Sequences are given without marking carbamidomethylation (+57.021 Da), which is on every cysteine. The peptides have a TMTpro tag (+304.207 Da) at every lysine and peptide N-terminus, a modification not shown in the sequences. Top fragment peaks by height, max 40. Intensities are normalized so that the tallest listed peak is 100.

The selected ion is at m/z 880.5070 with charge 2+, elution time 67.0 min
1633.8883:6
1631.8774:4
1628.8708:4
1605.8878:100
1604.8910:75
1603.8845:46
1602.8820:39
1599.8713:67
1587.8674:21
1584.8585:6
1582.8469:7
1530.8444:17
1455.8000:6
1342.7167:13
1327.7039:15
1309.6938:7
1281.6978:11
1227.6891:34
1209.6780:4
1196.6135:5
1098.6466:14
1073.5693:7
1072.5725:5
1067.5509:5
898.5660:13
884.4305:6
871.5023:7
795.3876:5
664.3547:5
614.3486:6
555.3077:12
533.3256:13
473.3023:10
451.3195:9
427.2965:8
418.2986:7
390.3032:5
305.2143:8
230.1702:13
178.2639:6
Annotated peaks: intact tag 305.2143 | a1 390.3032 | b1 418.2986 | y1 451.3195 | b2 533.3256 | y8^2 614.3486 | precursor-18^2 871.5023 | b5 884.4305 | y7 1098.6466 | b8 1196.6135 | y8-18 1209.6780 | y8 1227.6891 | a9 1281.6978 | b9 1309.6938 | y9 1342.7167
Hits:
* LDEAEQLALK + a sodium ion in place of a proton (+21.982 Da) (site open)	about even, 45%
* LDEAEQIALK with a sodium ion in place of a proton (+21.982 Da); the site is not settled	about even, 45%
These differ only by I and L, which have the same mass.

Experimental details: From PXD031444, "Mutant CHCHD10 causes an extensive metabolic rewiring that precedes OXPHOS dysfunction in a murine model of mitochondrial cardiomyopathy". The sample was taken from Mus musculus. Recorded for this sample: material: heart. Digested with trypsin. Fragmentation was carried out by HCD, with Orbitrap Fusion Lumos as the instrument.